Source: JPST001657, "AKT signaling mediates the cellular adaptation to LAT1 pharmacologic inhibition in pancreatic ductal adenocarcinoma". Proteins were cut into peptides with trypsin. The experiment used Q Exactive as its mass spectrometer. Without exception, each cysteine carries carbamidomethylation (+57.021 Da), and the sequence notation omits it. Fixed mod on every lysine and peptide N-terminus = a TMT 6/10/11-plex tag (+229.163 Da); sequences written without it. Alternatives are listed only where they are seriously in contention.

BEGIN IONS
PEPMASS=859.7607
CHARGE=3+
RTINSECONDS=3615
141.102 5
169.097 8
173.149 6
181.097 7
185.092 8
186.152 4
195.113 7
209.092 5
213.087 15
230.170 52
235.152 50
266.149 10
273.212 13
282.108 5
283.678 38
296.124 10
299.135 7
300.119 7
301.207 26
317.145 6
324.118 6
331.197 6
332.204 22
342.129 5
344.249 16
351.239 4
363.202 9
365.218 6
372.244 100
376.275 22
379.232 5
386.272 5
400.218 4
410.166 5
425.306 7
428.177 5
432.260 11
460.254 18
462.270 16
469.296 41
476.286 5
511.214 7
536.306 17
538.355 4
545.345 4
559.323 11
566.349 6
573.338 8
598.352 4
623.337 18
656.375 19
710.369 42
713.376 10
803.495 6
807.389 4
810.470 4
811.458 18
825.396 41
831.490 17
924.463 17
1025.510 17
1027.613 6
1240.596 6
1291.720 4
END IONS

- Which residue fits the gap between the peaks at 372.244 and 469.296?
  gap=97.052; residue=proline (P); residue mass=97.053

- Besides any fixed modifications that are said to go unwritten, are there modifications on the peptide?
  Yes, modified as follows: phosphorylation on T9.

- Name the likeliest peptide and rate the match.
  AAPPPPALT[Phospho]PDSQTVDSSCK
Match confidence: 98%

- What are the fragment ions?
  {"y1": 376.28, "y2": 536.31, "y3": 623.34, "y4": 710.37, "y5": 825.40, "y6": 924.46, "y7": 1025.51, "y9": 1240.60, "b1": 301.21, "b2": 372.24, "b3": 469.30, "b4": 566.35, "b7": 831.49, "y5-H2O": 807.39, "b9-H3PO4": 1027.61, "a1": 273.21, "a2": 344.25, "a4": 538.36, "a7": 803.50, "int AP-CO": 141.10, "int AP": 169.10, "int PD-CO": 185.09, "int PP": 195.11, "int PD": 213.09, "int APP": 266.15, "int PDS-H2O": 282.11, "int SQT-H2O": 299.14, "int PDS": 300.12, "int SQT": 317.15, "int APPP": 363.20, "int PPAL": 379.23, "int PDSQ": 428.18, "int PPPPA": 460.25, "int PPPAL": 476.29, "int PPPPAL": 573.34, "cleaved tag": 230.17}

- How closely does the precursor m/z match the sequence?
  The m/z should be 859.7606 in theory, so the error is +0.1 ppm.

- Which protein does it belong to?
  Splicing factor, arginine/serine-rich 19 (SCAF1, Q9H7N4), residues 981 to 1000.

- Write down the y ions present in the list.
  y1, y2, y3, y4, y5, y6, y7 and y9.